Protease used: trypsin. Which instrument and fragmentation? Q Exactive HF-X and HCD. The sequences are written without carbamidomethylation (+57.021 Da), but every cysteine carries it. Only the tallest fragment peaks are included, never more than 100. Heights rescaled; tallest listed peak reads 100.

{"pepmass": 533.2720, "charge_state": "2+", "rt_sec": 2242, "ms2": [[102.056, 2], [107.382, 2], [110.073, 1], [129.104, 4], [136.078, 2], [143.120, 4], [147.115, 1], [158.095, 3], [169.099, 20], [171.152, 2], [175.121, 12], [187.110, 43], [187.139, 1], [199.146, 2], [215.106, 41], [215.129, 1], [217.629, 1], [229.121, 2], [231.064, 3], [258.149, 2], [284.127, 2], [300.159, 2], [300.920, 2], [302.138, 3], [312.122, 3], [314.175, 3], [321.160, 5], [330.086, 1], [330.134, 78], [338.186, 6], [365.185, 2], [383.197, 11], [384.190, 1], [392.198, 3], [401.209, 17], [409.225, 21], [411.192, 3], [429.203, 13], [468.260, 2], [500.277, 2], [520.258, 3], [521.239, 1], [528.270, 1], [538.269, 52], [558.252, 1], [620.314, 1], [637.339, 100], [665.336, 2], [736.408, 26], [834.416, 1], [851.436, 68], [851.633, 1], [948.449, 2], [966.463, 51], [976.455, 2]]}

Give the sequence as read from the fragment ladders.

In neutral form, the 2+ precursor at m/z 533.2720 has a mass of 1064.529 Da.

y fragments, read from the C-terminus, starting with one water and one proton (19.018):
y1 175.121: +156.103 = R
y2 338.186: +163.065 = Y
y3 409.225: +71.039 = A
y4 538.269: +129.044 = E
y5 637.339: +99.070 = V
y6 736.408: +99.069 = V
y7 851.436: +115.028 = D
y8 966.463: +115.027 = D
Gap between the last y ion and the whole peptide (MH+): 99.07 = V

With a proton (1.007) as the starting point, the b ladder from the N-terminus reads:
b2 215.106: +214.099 = a gap that may be D + V (this step gives no order)
b3 330.134: +115.028 = D
b4 429.203: +99.069 = V
b5 528.270: +99.067 = V

Peptide match VDDVVEAYR; calc. mass 1064.514 Da.

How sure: near certain
Peak annotations:
y1 175.121
y2 338.186
y3 409.225
y4 538.269
y5 637.339
y6 736.408
y7 851.436
y8 966.463
b2 215.106
b3 330.134
b4 429.203
b5 528.270
y1-NH3 158.095
y2-NH3 321.160
y3-NH3 392.198
y4-H2O 520.258
y4-NH3 521.239
y5-NH3 620.314
y7-NH3 834.416
y8-H2O 948.449
b3-H2O 312.122
b4-H2O 411.192
a2 187.110
a3 302.138
a4 401.209
a5 500.277
int. VV-CO 171.152
int. VV 199.146
int. VE 229.121
int. DD 231.064
int. VEA 300.159
int. DVV 314.175
E immonium 102.056
Y immonium 136.078